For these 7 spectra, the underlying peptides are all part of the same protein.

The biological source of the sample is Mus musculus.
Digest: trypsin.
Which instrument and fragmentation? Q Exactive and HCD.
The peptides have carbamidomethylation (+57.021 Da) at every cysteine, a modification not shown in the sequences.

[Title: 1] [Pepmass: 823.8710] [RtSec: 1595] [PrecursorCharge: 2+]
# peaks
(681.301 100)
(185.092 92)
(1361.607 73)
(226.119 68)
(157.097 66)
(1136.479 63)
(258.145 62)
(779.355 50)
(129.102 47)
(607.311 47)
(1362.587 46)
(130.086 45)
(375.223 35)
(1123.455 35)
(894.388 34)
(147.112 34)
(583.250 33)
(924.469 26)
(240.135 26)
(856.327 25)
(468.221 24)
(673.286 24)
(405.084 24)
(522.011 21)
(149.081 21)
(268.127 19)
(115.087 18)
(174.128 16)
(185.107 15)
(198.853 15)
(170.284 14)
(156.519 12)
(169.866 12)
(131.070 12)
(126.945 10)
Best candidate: SPTPQNQDGDTMVEK (0.99)
Assigned peaks: 129.102: y1-H2O | 130.086: y1-NH3 | 147.112: y1 | 157.097: a2 | 185.092: b2 | 226.119: int(PQ) | 258.145: a3 | 268.127: b3-H2O | 375.223: y3 | 468.221: int(PQNQ) | 583.250: int(PQNQD) | 607.311: y5 | 681.301: y12²⁺ | 779.355: y7 | 894.388: y8 | 1123.455: b11-H2O | 1136.479: y10 | 1361.607: y12

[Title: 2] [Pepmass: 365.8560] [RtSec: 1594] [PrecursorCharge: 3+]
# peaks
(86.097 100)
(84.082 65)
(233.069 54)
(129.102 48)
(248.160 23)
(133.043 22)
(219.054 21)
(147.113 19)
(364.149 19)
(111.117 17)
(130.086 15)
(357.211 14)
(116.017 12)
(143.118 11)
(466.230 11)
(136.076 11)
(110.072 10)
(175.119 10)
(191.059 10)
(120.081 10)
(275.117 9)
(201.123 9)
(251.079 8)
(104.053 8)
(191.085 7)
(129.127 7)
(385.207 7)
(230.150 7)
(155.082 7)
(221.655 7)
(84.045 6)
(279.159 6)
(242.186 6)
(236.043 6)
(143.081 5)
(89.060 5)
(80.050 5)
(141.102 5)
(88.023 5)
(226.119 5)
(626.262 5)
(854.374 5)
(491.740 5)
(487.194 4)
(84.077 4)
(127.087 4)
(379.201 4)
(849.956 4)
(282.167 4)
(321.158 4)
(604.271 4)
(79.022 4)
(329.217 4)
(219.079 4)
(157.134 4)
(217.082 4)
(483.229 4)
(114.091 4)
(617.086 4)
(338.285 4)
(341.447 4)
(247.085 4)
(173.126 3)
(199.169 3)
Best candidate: LKDICSMTK (0.99)
Assigned peaks: 84.082: imm(K-NH3) | 86.097: imm(L/I) | 104.053: imm(M) | 129.102: y1-H2O | 130.086: y1-NH3 | 133.043: imm(C(cam)) | 147.113: y1 | 230.150: y2-H2O | 242.186: b2 | 248.160: y2 | 329.217: a3 | 357.211: b3 | 379.201: y3 | 466.230: y4 | 483.229: y8-NH3²⁺ | 491.740: y8²⁺ | 626.262: y5 | 854.374: y7

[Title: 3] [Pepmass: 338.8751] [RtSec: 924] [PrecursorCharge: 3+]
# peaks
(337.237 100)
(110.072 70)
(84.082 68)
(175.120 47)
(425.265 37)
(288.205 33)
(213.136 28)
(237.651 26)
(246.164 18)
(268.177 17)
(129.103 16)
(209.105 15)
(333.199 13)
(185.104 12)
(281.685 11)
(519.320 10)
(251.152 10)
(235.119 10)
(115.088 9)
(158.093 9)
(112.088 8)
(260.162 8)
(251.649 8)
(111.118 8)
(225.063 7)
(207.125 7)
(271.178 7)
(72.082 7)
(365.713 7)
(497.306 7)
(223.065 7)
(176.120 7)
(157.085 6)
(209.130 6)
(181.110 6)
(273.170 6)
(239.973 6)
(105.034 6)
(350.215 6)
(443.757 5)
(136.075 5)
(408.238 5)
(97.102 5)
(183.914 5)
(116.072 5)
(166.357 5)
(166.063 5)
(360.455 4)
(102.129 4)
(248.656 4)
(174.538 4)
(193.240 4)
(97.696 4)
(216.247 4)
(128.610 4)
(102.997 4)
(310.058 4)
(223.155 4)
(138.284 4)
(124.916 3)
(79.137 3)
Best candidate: KRPHAHLR (0.99)
Assigned peaks: 84.082: imm(K-NH3) | 110.072: imm(H) | 112.088: imm(R-NH3) | 158.093: y1-NH3 | 175.120: y1 | 181.110: int(HA-CO) | 207.125: int(PH-CO) | 209.105: int(HA) | 213.136: y3²⁺ | 235.119: int(PH) | 248.656: y4²⁺ | 251.152: b4-H2O²⁺ | 251.649: b4-NH3²⁺ | 260.162: b4²⁺ | 268.177: b2-NH3 | 271.178: y2-NH3 | 288.205: y2 | 333.199: p-NH3³⁺ | 365.713: y6²⁺ | 408.238: y3-NH3 | 425.265: y3 | 443.757: y7²⁺ | 519.320: b4

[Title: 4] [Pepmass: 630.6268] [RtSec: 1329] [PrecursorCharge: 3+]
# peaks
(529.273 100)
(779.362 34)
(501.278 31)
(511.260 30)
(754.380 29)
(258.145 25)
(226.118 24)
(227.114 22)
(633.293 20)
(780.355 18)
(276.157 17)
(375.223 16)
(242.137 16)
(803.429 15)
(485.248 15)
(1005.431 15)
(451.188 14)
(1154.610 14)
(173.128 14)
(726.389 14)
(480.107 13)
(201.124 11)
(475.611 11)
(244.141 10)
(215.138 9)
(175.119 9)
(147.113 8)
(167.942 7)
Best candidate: SRSPTPQNQDGDTMVEK (0.99)
Assigned peaks: 147.113: y1 | 226.118: int(PQ) | 227.114: b2-NH3 | 244.141: b2 | 258.145: y2-H2O | 276.157: y2 | 375.223: y3 | 501.278: a5 | 511.260: b5-H2O | 529.273: b5 | 726.389: a7 | 754.380: b7 | 779.362: y7 | 780.355: y14²⁺ | 1005.431: y9-NH3

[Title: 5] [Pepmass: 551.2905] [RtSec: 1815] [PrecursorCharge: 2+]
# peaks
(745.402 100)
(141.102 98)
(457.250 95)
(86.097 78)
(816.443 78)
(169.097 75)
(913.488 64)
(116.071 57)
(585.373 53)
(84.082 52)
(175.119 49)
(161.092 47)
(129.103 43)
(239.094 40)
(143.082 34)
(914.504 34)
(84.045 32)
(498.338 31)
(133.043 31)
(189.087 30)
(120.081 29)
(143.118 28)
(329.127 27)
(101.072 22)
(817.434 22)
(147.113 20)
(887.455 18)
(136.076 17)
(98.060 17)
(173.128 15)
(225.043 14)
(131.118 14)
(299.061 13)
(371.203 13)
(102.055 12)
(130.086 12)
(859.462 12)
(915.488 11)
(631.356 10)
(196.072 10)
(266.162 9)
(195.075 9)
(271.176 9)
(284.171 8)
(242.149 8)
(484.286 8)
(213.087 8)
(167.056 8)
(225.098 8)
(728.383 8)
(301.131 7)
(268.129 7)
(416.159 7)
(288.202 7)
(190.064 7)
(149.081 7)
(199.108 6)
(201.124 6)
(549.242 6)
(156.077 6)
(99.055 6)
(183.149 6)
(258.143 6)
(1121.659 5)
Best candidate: STPACSPILR (0.99)
Assigned peaks: 86.097: imm(L/I) | 133.043: imm(C(cam)) | 141.102: int(PA-CO) | 161.092: a2 | 169.097: int(PA) | 175.119: y1 | 189.087: b2 | 199.108: int(TP) | 258.143: a3 | 268.129: b3-H2O | 271.176: y2-NH3 | 288.202: y2 | 329.127: int(PAC) | 416.159: int(PACS) | 457.250: y8²⁺ | 498.338: y4 | 585.373: y5 | 728.383: y6-NH3 | 745.402: y6 | 816.443: y7 | 913.488: y8

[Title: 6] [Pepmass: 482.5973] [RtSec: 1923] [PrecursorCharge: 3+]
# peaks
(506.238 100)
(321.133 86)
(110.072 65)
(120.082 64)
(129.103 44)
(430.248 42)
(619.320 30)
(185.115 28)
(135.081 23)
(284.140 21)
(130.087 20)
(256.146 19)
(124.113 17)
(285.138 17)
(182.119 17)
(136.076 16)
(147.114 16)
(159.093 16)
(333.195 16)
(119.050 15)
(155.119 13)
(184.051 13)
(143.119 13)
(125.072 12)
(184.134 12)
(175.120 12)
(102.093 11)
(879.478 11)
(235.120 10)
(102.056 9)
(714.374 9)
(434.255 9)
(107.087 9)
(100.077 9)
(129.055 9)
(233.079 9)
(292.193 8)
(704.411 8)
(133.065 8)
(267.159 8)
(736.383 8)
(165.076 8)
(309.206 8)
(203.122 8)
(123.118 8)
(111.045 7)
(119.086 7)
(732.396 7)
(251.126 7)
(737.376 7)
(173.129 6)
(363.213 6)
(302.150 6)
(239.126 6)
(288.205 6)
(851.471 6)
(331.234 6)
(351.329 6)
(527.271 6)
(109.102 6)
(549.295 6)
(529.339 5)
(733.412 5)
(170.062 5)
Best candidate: RFSDIIFHPWK (0.99)
Assigned peaks: 110.072: imm(H) | 120.082: imm(F) | 129.103: y1-H2O | 130.087: y1-NH3 | 147.114: y1 | 159.093: imm(W) | 333.195: y2 | 363.213: a3 | 430.248: y3 | 506.238: b4 | 549.295: y4-H2O | 619.320: b5 | 714.374: y5 | 879.478: b7

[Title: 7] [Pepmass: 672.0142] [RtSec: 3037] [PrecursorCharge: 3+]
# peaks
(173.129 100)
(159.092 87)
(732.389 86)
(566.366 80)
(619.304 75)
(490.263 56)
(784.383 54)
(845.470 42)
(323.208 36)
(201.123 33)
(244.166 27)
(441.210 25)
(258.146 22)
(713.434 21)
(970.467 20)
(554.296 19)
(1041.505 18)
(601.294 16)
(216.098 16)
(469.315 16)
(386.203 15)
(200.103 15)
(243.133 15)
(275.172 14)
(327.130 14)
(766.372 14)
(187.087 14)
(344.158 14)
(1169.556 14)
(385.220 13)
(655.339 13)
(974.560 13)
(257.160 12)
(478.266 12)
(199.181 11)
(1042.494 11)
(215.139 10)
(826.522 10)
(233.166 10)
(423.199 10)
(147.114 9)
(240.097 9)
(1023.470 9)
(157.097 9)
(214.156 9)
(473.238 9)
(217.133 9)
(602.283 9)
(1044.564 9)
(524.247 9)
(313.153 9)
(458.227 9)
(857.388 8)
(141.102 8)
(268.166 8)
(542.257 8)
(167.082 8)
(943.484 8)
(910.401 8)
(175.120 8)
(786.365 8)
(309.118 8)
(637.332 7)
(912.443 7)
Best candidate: LPQSQTEWAQLLESQQK (0.98)
Assigned peaks: 147.114: y1 | 159.092: imm(W) | 200.103: int(AQ) | 215.139: int(LE-CO) | 216.098: int(QS) | 243.133: int(LE) | 257.160: y2-H2O | 258.146: y2-NH3 | 275.172: y2 | 313.153: int(PQS) | 344.158: int(QSQ) | 385.220: y3-H2O | 386.203: y3-NH3 | 441.210: int(PQSQ) | 458.227: int(LESQ) | 473.238: y4-NH3 | 478.266: y8-H2O²⁺ | 490.263: y4 | 542.257: int(PQSQT) | 554.296: b5 | 601.294: y5-H2O | 602.283: y5-NH3 | 619.304: y5 | 637.332: b6-H2O | 655.339: b6 | 732.389: y6 | 766.372: b7-H2O | 784.383: b7 | 845.470: y7 | 970.467: b8 | 1023.470: b9-H2O | 1041.505: b9 | 1044.564: y9 | 1169.556: b10

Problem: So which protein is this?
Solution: Protein Aster-B (Gramd1b, Q80TI0).

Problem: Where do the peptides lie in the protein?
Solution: STPACSPILR (16-25), SRSPTPQNQDGDTMVEK (28-44), SPTPQNQDGDTMVEK (30-44), LKDICSMTK (153-161), RFSDIIFHPWK (407-417), KRPHAHLR (565-572), LPQSQTEWAQLLESQQK (671-687).

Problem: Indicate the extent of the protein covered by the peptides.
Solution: 72 of its 738 residues (10%).